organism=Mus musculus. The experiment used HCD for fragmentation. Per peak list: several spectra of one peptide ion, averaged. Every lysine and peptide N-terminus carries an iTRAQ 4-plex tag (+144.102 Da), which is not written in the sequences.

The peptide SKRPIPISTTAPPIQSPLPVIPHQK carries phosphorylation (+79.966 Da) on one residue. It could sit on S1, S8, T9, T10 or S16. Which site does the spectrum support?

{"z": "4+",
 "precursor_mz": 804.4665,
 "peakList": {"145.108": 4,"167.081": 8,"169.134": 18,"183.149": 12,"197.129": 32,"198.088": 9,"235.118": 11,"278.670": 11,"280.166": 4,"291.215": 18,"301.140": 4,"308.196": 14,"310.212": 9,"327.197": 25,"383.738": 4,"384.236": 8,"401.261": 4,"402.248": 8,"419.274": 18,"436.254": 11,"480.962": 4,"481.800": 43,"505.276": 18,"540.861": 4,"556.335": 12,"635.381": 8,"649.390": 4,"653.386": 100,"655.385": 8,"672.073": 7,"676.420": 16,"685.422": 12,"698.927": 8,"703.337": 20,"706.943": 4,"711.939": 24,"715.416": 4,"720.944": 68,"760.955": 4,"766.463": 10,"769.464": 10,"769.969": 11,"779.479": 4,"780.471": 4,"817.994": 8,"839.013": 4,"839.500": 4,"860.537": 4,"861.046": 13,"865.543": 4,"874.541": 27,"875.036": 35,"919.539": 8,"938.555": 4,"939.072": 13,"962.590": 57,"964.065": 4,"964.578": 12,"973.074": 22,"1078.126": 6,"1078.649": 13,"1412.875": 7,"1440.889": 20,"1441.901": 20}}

With the modification at S16, the peptide reads SKRPIPISTTAPPIQS[Phospho]PLPVIPHQK. The evidence from b11++ at 720.944, b12++ at 769.464 and b11 at 1440.889 fits S16 and not T10. Placement on S16 fits b11++ at 720.944, b12++ at 769.464 and b11 at 1440.889; placement on T9 does not. Fits S16, not S8: b11++ at 720.944, b12++ at 769.464 and b11 at 1440.889.

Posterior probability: 0.99
What each peak is: 145.108 is tag ion | 169.134 is int(PV-CO) | 197.129 is int(PV) | 235.118 is int(PH) | 278.670 is y3++ | 291.215 is y1 | 308.196 is int(PIP) | 310.212 is int(LPV) | 327.197 is y4++ | 383.738 is y5++ | 401.261 is y2-H2O | 402.248 is y2-NH3 | 419.274 is y2 | 436.254 is int(PPIQ) | 480.962 is b11+++ | 481.800 is y7++ | 540.861 is b7++ | 556.335 is y3 | 635.381 is y4-H2O | 653.386 is y4 | 676.420 is b10-H2O++ | 685.422 is b10++ | 711.939 is b11-H2O++ | 720.944 is b11++ | 760.955 is b12-NH3++ | 766.463 is y5 | 769.464 is b12++ | 769.969 is b12++ isotope | 817.994 is b13++ | 839.013 is y14-H3PO4++ | 865.543 is y6 | 874.541 is b14++ | 875.036 is b14++ isotope | 938.555 is b15++ | 962.590 is y7 | 973.074 is b16-H3PO4++ | 1412.875 is a11 | 1440.889 is b11 | 1441.901 is b11 isotope